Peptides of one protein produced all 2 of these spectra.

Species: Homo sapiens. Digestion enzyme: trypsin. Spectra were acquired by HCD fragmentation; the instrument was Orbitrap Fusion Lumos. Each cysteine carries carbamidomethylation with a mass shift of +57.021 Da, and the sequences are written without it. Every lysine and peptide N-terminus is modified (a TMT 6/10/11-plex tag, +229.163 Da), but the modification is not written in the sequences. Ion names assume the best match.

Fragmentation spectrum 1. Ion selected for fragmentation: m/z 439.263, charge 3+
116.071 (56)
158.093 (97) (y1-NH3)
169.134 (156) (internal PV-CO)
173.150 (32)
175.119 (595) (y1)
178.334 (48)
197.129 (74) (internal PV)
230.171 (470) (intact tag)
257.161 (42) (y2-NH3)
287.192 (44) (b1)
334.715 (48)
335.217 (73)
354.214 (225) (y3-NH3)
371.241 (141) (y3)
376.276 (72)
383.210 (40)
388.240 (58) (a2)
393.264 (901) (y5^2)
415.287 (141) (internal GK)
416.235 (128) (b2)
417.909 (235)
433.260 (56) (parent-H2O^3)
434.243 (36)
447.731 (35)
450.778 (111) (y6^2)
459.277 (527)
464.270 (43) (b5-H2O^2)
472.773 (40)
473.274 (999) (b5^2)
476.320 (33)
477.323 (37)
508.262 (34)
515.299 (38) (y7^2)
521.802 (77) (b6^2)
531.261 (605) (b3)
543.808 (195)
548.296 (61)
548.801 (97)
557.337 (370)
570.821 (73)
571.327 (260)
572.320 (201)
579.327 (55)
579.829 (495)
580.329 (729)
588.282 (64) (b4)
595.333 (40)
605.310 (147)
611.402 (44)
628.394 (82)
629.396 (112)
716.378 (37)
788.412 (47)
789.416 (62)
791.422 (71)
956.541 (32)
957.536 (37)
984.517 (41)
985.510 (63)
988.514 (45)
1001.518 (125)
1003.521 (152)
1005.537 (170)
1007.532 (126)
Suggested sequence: GEDGKPVR, 0.99

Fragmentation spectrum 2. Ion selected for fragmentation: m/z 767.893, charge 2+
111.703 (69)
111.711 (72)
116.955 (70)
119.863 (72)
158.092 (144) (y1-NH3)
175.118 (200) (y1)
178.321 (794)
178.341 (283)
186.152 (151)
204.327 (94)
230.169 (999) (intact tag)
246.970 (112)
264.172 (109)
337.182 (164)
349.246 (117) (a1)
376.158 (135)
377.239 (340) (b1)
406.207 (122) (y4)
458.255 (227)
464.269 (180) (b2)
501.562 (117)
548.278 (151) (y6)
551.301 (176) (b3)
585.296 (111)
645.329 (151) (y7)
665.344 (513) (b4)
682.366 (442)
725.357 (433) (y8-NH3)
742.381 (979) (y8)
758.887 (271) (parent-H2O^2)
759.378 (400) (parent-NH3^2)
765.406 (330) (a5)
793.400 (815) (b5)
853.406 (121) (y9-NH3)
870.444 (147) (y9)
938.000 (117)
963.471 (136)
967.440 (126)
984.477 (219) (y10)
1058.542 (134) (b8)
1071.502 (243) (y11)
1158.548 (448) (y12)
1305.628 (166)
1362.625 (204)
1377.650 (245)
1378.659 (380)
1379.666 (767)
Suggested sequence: FSSNQPPAAGSSR, 0.99

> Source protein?
Inverted formin-2 (INF2, Q27J81).

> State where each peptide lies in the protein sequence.
GEDGKPVR (954-961), FSSNQPPAAGSSR (1116-1128).

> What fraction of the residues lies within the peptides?
The sequence coverage is 21 of 1249 residues, equal to 2%.